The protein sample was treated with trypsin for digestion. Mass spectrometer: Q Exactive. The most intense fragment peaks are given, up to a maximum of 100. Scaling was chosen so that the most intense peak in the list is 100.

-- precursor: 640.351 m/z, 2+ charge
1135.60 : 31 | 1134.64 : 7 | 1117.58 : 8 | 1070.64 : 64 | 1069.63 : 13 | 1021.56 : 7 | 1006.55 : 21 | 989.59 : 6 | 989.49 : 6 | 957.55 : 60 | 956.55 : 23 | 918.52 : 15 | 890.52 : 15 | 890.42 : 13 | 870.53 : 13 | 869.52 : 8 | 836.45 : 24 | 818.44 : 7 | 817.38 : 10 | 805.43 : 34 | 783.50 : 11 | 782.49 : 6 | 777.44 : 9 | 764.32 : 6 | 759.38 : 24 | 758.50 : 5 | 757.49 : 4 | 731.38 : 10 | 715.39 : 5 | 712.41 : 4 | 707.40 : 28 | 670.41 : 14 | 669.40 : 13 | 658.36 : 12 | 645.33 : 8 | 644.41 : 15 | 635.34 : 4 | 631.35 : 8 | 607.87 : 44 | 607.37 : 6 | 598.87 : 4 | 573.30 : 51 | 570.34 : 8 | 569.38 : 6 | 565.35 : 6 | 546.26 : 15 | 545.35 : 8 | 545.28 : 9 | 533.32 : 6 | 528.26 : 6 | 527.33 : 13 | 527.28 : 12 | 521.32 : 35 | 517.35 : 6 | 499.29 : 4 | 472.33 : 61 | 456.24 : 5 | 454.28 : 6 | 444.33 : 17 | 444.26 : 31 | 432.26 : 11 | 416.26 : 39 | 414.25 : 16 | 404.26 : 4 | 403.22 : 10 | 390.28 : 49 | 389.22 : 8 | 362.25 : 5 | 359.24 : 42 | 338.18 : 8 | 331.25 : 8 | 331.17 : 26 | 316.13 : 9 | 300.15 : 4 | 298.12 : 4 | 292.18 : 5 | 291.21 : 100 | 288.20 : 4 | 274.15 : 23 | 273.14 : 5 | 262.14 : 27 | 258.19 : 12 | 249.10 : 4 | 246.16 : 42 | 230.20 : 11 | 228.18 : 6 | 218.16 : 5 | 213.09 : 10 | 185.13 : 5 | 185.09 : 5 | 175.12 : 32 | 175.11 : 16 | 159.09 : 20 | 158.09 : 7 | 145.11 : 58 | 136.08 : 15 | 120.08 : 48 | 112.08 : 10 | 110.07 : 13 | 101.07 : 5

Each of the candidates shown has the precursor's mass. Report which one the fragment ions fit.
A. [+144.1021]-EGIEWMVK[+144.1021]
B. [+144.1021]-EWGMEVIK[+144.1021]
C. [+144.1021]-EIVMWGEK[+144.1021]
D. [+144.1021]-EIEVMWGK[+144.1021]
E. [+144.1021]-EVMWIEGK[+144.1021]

A, namely [+144.1021]-EGIEWMVK[+144.1021]. b and y ion matches: 13 for A, 4 for B, 4 for C, 4 for D and 4 for E.

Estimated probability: 99%
Fragment assignments: {"145.11": "cleaved tag", "159.09": "immonium W", "246.16": "a1", "274.15": "b1", "291.21": "y1", "300.15": "internal GIE", "331.17": "b2", "390.28": "y2", "416.26": "a3", "444.26": "b3", "521.32": "y3", "573.30": "b4", "631.35": "prec-H2O^2", "707.40": "y4", "731.38": "a5", "759.38": "b5", "818.44": "y5-H2O", "836.45": "y5", "890.42": "b6", "989.49": "b7", "1006.55": "y7"}